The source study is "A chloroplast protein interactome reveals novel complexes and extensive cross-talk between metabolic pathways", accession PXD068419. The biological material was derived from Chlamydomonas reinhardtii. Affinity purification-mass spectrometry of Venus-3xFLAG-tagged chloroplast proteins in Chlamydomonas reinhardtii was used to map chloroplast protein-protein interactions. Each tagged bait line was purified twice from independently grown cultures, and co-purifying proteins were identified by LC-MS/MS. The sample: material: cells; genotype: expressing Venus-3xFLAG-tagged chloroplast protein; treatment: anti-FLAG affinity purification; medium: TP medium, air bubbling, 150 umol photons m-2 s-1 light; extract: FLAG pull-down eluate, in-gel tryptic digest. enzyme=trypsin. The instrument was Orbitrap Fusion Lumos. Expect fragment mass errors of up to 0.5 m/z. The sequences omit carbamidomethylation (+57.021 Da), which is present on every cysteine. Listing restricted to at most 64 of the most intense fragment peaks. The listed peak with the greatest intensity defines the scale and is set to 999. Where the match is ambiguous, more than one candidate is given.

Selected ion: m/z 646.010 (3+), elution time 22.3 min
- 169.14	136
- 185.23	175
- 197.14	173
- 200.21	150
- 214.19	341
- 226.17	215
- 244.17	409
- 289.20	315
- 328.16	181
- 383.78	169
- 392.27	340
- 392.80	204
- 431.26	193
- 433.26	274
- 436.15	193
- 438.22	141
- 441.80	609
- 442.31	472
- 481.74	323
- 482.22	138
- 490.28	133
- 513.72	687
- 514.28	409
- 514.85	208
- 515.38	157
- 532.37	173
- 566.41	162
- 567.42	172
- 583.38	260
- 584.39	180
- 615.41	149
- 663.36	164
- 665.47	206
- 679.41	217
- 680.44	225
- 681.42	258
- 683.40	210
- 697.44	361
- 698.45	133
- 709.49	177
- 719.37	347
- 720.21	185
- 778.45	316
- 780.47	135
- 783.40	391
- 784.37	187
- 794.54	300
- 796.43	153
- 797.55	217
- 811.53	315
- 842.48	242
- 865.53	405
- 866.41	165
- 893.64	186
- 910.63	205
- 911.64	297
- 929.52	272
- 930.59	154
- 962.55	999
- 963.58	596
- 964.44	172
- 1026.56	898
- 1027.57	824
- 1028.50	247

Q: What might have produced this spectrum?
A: VNNKKVNIPSYM[Oxidation]CKPK
Probability correct: 0.99
Could also be: none close

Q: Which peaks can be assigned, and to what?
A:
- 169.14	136 ?
- 185.23	175 ?
- 197.14	173 b2-NH3
- 200.21	150 ?
- 214.19	341 b2
- 226.17	215 y2-H2O
- 244.17	409 y2
- 289.20	315 ?
- 328.16	181 b3
- 383.78	169 ?
- 392.27	340 ?
- 392.80	204 ?
- 431.26	193 ?
- 433.26	274 ?
- 436.15	193 ?
- 438.22	141 b4-H2O
- 441.80	609 ?
- 442.31	472 ?
- 481.74	323 ?
- 482.22	138 ?
- 490.28	133 ?
- 513.72	687 y8++
- 514.28	409 ?
- 514.85	208 ?
- 515.38	157 ?
- 532.37	173 y4
- 566.41	162 b5-H2O
- 567.42	172 b5-NH3
- 583.38	260 ?
- 584.39	180 ?
- 615.41	149 ?
- 663.36	164 ?
- 665.47	206 b6-H2O
- 679.41	217 y5
- 680.44	225 ?
- 681.42	258 ?
- 683.40	210 b6
- 697.44	361 ?
- 698.45	133 ?
- 709.49	177 ?
- 719.37	347 ?
- 720.21	185 ?
- 778.45	316 ?
- 780.47	135 b7-NH3
- 783.40	391 ?
- 784.37	187 ?
- 794.54	300 ?
- 796.43	153 ?
- 797.55	217 b7
- 811.53	315 ?
- 842.48	242 y6
- 865.53	405 ?
- 866.41	165 ?
- 893.64	186 ?
- 910.63	205 b8
- 911.64	297 ?
- 929.52	272 y7
- 930.59	154 y7 iso1
- 962.55	999 ?
- 963.58	596 ?
- 964.44	172 ?
- 1026.56	898 y8
- 1027.57	824 ?
- 1028.50	247 ?

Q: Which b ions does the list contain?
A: b2, b3, b6, b7 and b8.

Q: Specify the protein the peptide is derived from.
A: Small ribosomal subunit protein uS4c (rps4, P48270), residues 139 to 154.